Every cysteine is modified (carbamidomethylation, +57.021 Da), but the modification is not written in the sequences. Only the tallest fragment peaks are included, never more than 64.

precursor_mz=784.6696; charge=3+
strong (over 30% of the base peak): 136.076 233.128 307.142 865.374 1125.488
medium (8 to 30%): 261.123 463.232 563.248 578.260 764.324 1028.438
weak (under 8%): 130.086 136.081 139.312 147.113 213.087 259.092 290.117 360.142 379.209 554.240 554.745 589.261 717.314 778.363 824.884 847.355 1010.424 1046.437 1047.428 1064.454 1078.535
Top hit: YNGGLETEEAYPYTGEDGVCK, good, 90%
Mods: only the fixed ones | Intensity explained: 93% | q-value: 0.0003 | From protein: Thiol protease aleurain-like (KK1_031518, A0A151RWE0) | Precursor neutral mass: 2350.987 Da | Order not fixed by the main ion series: Y1-A10, G15-E16, G18-V19
Interpreted peaks: 147.113 [y1], 307.142 [y2], 463.232 [y4], 578.260 [y5], 764.324 [y7], 865.374 [y8], 1028.438 [y9], 1125.488 [y10], 563.248 [y10++], 1064.454 [b10], 130.086 [y1-NH3], 290.117 [y2-NH3], 1010.424 [y9-H2O], 554.240 [y10-H2O++], 717.314 [b7-H2O], 847.355 [b8-NH3], 1046.437 [b10-H2O], 1047.428 [b10-NH3], 233.128 [int. YP-CO], 259.092 [int. EE], 261.123 [int. YP], 360.142 [int. ETE], 136.076 [Imm-Y], 554.745 [y10-H2O++ iso1]

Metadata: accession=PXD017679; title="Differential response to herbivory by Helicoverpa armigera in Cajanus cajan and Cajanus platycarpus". The sample was obtained from Cajanus cajan. The sample: material: leaf. For digestion, trypsin was used. Source instrument: Q Exactive HF.